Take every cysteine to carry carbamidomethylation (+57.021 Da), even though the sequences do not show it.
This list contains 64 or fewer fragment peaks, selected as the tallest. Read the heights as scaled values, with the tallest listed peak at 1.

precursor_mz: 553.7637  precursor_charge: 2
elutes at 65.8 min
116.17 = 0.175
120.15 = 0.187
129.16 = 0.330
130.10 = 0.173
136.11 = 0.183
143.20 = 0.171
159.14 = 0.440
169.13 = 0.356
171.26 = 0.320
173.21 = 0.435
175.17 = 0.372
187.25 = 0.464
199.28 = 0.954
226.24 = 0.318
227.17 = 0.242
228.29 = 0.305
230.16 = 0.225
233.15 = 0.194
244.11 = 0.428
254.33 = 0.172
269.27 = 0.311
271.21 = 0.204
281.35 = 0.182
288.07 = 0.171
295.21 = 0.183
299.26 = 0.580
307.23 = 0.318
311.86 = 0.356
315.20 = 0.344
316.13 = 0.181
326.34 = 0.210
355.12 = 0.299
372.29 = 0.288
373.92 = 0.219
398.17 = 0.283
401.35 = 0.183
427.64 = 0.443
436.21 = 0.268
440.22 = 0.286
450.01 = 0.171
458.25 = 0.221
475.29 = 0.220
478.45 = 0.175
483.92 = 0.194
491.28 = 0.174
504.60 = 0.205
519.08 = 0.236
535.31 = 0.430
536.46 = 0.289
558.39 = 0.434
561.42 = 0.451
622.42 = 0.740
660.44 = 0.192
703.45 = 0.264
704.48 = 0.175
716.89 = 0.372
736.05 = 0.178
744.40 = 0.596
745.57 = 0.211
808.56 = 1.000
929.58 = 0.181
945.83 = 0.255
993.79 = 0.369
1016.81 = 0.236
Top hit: LGQWWNM[+15.9949]R
How sure: 0.98
Molecular formula: C50H71N15O12S | Monoisotopic mass: 1105.5127 Da | Mass error: +0.1 ppm | Bond coverage: 5 of 7 | Protein: DNA gyrase subunit A (gyrA, Q9RT53) | Species: Deinococcus radiodurans | Observed mass: 1105.513 Da | Residues whose order the peaks leave open: L1-G2, N6-M7
Ion assignments: 808.56 y5; 622.42 y4; 299.26 b3; 159.14 W immonium; 175.17 y1; 311.86 y4 2+; 171.26 b2; 436.21 y3; 271.21 a3; 281.35 b3-H2O; 143.20 a2

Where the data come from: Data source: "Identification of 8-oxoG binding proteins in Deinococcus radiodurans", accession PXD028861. The specimen is from Deinococcus radiodurans R1 = ATCC 13939 = DSM 20539. Sample details: strain: R1 (ATCC 13939); material: whole-cell lysate; genotype: wild type; treatment: 8-oxoG-modified RNA bait; medium: TGY; time: harvested at OD600 0.8; extract: RNA affinity pull-down eluate. The protein sample was treated with trypsin for digestion. Precursors were fragmented using HCD. Fragment masses are of low resolution, good to about 0.5 m/z.